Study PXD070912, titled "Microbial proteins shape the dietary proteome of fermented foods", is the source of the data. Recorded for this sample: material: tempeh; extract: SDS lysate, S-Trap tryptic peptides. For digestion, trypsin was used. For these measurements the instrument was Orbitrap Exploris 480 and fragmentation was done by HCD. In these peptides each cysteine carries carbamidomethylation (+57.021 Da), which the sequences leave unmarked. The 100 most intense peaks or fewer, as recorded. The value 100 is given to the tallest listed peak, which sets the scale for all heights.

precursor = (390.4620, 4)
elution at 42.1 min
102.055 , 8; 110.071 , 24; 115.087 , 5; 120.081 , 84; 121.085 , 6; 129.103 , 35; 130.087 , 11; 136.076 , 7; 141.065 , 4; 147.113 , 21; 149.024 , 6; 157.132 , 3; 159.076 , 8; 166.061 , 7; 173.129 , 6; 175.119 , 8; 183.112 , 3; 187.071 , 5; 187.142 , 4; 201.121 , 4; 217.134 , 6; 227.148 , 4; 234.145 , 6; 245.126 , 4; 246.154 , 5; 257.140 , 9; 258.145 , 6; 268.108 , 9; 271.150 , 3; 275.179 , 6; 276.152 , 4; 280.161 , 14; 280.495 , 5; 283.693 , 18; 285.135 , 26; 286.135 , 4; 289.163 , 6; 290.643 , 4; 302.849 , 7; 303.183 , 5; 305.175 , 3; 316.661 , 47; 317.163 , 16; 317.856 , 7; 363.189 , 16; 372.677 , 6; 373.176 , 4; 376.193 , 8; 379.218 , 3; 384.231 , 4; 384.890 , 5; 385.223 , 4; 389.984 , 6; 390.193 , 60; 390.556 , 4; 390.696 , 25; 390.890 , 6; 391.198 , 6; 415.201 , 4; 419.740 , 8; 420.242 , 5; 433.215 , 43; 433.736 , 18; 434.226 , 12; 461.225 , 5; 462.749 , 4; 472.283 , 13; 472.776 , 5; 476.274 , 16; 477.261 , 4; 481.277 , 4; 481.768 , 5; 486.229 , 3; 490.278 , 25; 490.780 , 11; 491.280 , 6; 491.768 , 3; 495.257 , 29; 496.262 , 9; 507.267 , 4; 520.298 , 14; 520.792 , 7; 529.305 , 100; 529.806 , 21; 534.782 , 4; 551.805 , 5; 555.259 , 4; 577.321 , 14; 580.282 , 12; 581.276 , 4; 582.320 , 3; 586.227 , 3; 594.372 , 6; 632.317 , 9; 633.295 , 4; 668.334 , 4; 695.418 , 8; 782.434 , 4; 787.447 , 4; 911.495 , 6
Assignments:
m/z 110.071: immonium H
m/z 120.081: immonium F
m/z 121.085: immonium F M+1
m/z 175.119: y1
m/z 271.150: y2-H2O
m/z 289.163: y2
m/z 290.643: y5++
m/z 376.193: y3
m/z 415.201: y4-H2O
m/z 433.215: y4
m/z 433.736: b7++
m/z 481.277: b8-H2O++
m/z 481.768: b8-NH3++
m/z 490.278: b8++
m/z 490.780: b8++ M+1
m/z 491.280: b8++ M+2
m/z 580.282: y5
Proposed sequence: HKNKNPFLFGSNR (0.98)
PTMs: none
Formula: C70H107N23O18
Calculated mass: 1557.8164 Da
Precursor mass error: +1.6 ppm
Share of listed intensity explained: 24%
Cleavages seen: 6 of 12
Neutral mass: 1557.819 Da